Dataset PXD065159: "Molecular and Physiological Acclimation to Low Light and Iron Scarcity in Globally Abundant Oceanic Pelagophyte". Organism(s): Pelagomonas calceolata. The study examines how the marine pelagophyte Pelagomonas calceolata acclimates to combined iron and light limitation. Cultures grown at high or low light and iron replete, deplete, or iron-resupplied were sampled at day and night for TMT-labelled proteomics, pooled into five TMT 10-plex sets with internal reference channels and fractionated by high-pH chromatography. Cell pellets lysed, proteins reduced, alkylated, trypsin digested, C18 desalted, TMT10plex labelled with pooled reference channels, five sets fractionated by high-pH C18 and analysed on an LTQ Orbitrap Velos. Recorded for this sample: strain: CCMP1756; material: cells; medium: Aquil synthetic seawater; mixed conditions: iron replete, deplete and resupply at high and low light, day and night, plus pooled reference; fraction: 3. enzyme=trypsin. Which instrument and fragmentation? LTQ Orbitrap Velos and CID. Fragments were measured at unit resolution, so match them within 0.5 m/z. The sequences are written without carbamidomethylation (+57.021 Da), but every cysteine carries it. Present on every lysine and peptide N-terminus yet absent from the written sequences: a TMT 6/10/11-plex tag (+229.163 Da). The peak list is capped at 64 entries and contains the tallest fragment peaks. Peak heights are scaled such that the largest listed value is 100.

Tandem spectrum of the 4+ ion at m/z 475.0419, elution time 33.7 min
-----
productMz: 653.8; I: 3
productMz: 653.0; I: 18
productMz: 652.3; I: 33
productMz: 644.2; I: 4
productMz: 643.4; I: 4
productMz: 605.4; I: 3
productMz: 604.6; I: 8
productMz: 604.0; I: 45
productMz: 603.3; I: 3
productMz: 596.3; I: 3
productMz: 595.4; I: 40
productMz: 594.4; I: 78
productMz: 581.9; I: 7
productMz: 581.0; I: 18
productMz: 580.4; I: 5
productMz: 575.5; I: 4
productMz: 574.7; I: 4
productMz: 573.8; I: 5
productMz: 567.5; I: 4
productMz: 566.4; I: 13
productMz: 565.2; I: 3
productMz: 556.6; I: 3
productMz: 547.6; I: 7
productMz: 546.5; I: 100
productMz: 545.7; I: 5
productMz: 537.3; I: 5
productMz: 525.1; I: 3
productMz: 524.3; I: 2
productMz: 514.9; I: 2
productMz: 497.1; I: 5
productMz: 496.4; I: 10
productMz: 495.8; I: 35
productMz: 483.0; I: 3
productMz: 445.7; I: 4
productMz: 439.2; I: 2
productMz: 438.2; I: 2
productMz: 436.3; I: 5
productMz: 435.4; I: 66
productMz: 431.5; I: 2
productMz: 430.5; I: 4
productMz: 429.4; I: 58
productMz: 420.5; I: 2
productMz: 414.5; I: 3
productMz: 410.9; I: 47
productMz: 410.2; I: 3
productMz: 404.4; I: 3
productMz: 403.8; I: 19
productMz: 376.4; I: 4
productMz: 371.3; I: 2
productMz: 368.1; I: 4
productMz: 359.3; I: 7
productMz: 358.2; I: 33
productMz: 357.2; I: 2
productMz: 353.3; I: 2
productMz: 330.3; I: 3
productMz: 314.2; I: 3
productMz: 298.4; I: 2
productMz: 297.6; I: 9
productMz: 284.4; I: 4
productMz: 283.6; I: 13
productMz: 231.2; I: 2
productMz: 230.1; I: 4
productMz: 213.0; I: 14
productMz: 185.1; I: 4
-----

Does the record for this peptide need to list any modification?
The answer is no.

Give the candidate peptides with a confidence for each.
* QVHPDTGISKK (very high)

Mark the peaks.
b3^2+ = 297.6, b1 = 358.2, b5^2+ = 403.8, y3^2+ = 410.9, a2 = 429.4, y8^3+ = 435.4, y5^2+ = 495.8, y6^2+ = 546.5, a3 = 566.4, b3 = 594.4, b3 iso1 = 595.4, y7^2+ = 604.0, y8^2+ = 652.3

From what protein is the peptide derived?
Histone H2B (PECAL_1P13530, A0A8J2WQN5), residues 39 to 49; the same sequence is also encoded elsewhere (other genes: 1).

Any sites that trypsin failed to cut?
1 (after K10).

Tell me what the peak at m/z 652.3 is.
m/z 652.3, ion y8^2+, the last 8 residues (PDTGISKK), charge 2+.

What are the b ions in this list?
b1, b3 and b5.